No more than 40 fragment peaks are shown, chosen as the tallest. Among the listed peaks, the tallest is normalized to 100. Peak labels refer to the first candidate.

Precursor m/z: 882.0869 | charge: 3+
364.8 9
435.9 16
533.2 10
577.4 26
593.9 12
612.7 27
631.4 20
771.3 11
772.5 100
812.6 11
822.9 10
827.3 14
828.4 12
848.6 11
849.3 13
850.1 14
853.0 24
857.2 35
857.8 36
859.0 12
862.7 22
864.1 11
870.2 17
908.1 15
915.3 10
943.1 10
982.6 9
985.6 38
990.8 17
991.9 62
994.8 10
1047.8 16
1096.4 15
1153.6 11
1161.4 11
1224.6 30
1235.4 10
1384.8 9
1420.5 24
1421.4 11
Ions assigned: 771.3 (y_8), 915.3 (y_10), 1420.5 (y_15), 631.4 (b_5), 364.8 (b_6^2+), 827.3 (b_7), 985.6 (b_9), 1153.6 (b_11), 1224.6 (b_12), 994.8 (b_21^2+), 1096.4 (b_23^2+), 1047.8 (b_23-H3PO4^2+), 1421.4 (y_15 iso1)
Best candidate: [TMT6plex]-ASTAAPVASPAAPS[Phospho]PGSSGGGGFFSSL [0.75] or [TMT6plex]-ASTAAPVASPAAPSPGS[Phospho]SGGGGFFSSL [0.10] or something else [0.15]
The peaks do not settle the modification site.
Taxon: Mus musculus | Precursor neutral mass: 2643.239 Da

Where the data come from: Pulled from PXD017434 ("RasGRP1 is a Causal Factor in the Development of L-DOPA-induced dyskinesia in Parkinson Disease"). The biological source of the sample is Mus musculus. Conditions of this sample: material: striatum; treatment: L-DOPA; extract: phosphopeptide enrichment (Fe-NTA). Enzyme used for proteolysis: trypsin. Fragmentation by CID; spectra measured on Orbitrap Fusion. Low-resolution MS/MS; allow 0.5 m/z on fragment masses.